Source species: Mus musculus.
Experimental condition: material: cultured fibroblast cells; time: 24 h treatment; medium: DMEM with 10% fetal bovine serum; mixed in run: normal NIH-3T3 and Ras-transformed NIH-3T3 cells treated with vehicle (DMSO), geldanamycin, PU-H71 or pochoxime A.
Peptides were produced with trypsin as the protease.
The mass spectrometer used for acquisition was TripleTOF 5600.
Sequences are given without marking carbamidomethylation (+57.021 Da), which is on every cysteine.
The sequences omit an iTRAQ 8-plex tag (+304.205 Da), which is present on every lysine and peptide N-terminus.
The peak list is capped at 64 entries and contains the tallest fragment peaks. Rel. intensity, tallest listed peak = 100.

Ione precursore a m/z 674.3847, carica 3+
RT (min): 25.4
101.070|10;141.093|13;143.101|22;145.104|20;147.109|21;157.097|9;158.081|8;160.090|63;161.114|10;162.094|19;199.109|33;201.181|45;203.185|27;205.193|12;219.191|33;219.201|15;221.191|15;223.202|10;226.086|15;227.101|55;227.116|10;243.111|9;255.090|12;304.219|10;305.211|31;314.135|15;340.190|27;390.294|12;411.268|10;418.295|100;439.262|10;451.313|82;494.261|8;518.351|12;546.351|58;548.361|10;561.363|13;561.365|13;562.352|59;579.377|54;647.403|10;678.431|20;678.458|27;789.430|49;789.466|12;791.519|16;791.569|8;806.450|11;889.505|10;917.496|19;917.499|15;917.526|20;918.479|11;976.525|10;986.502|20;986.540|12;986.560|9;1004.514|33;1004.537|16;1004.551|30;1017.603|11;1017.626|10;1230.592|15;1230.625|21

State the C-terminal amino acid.
K (lysine).

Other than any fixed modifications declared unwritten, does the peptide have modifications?
Negative.

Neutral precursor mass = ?
By the relation M = (m/z − 1.00728) × 3, M is 2020.132 Da.

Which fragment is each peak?
y1 +K at 451.313 | y2 +Q at 579.377 | y3 +V at 678.458 | y4 +L at 791.519 | y6 +PE at 1017.626 | b1 +L at 418.295 | b2 +Q at 546.351 | b4 +EN at 789.430 | b5 +Q at 917.499 | b6 +S at 1004.537 | b8 +PE at 1230.625 | y2-H2O at 561.365 | y2-NH3 at 562.352 | b6-H2O at 986.502 | a1 at 390.294 | a2 at 518.351 | a3 at 647.403 | a5 at 889.505 | SPE internal at 314.135 | Imm-Q at 101.070 | cleaved tag at 305.211

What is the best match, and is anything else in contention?
LQENQSPELVQK, probability 0.99

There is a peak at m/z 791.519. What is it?
m/z 791.519 corresponds to y4, i.e. the last 4 residues (LVQK), charge 1+.

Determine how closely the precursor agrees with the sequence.
Calculated m/z: 674.3878; error: -4.5 ppm.

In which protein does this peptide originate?
Protein OS-9 (Os9, Q8K2C7), residues 509 to 520.

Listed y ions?
y1, y2, y3, y4 and y6.